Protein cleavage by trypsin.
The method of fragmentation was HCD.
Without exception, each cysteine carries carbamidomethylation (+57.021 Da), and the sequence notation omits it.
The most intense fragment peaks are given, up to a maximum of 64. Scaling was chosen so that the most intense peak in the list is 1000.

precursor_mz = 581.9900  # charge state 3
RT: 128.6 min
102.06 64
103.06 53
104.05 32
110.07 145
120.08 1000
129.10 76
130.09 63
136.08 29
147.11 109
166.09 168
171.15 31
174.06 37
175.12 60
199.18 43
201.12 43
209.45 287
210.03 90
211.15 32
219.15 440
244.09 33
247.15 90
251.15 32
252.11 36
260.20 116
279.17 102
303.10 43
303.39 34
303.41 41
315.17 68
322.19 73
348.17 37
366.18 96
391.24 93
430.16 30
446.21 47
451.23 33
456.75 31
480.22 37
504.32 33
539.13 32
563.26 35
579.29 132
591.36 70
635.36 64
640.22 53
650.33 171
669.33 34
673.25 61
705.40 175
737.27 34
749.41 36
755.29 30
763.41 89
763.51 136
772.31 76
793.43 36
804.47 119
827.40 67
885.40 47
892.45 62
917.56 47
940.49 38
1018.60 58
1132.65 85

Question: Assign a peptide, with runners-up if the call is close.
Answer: FVDIHNTLVNSLMIK - 99%

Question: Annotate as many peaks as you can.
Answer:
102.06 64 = ?
103.06 53 = ?
104.05 32 = imm(M)
110.07 145 = imm(H)
120.08 1000 = imm(F)
129.10 76 = y1-H2O
130.09 63 = y1-NH3
136.08 29 = ?
147.11 109 = y1
166.09 168 = ?
171.15 31 = ?
174.06 37 = ?
175.12 60 = ?
199.18 43 = ?
201.12 43 = int. SL
209.45 287 = ?
210.03 90 = ?
211.15 32 = ?
219.15 440 = a2
244.09 33 = ?
247.15 90 = b2
251.15 32 = int. IH
252.11 36 = int. HN
260.20 116 = y2
279.17 102 = ?
303.10 43 = ?
303.39 34 = ?
303.41 41 = ?
315.17 68 = int. NSL
322.19 73 = ?
348.17 37 = ?
366.18 96 = int. DIH
391.24 93 = y3
430.16 30 = ?
446.21 47 = int. NSLM
451.23 33 = ?
456.75 31 = ?
480.22 37 = int. DIHN
504.32 33 = y4
539.13 32 = ?
563.26 35 = ?
579.29 132 = ?
591.36 70 = y5
635.36 64 = y11^2+
640.22 53 = ?
650.33 171 = ?
669.33 34 = ?
673.25 61 = ?
705.40 175 = y6
737.27 34 = ?
749.41 36 = y13^2+
755.29 30 = ?
763.41 89 = ?
763.51 136 = ?
772.31 76 = ?
793.43 36 = ?
804.47 119 = y7
827.40 67 = b7
885.40 47 = ?
892.45 62 = ?
917.56 47 = y8
940.49 38 = b8
1018.60 58 = y9
1132.65 85 = y10